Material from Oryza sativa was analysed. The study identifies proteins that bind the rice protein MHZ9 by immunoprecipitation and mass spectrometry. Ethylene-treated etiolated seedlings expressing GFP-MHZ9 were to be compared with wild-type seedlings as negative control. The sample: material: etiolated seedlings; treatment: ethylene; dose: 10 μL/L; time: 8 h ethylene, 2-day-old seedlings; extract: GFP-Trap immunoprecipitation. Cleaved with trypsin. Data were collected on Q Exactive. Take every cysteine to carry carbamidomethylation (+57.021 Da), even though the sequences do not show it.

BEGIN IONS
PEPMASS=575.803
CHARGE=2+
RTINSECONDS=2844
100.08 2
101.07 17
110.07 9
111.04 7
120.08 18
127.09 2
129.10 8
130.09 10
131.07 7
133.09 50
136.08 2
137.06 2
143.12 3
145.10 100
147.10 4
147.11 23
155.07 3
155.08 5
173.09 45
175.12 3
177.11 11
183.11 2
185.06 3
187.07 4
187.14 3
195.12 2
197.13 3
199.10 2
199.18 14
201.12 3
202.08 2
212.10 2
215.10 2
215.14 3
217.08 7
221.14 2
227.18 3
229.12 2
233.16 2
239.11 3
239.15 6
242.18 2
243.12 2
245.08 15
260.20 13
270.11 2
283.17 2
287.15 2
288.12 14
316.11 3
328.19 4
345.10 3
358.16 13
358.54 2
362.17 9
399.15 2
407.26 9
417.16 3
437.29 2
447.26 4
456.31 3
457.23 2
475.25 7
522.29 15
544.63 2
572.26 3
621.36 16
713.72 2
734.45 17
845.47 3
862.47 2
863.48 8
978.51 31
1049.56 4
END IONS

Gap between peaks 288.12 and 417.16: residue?
gap=129.04; residue=glutamate (E); residue mass=129.04

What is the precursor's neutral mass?
With 1.00728 as the proton mass, (m/z − 1.00728) × 2 = 1149.591 Da.

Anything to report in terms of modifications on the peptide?
The answer is no.

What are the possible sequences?
TADEIVDFIK, probability 99%

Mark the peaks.
120.08: immonium F | 129.10: y1-H2O+ | 130.09: y1-NH3+ | 145.10: a2+ | 147.11: y1+ | 155.08: b2-H2O+ | 173.09: b2+ | 187.07: internal AD | 215.10: internal VD | 217.08: internal DE-CO | 242.18: y2-H2O+ | 245.08: internal DE | 260.20: y2+ | 270.11: b3-H2O+ | 288.12: b3+ | 328.19: internal IVD | 358.16: internal DEI | 362.17: internal VDF | 399.15: b4-H2O+ | 407.26: y3+ | 417.16: b4+ | 457.23: internal DEIV | 475.25: internal IVDF | 522.29: y4+ | 621.36: y5+ | 734.45: y6+ | 845.47: y7-H2O+ | 863.48: y7+ | 978.51: y8+ | 1049.56: y9+

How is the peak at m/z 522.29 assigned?
m/z 522.29 corresponds to y4+, i.e. the last 4 residues (DFIK), charge 1+.

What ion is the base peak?
m/z 145.10 represents a2+, namely the first 2 residues (TA), charge 1+, minus CO.

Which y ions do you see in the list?
y1, y2, y3, y4, y5, y6, y7, y8 and y9.

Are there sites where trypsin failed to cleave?
None.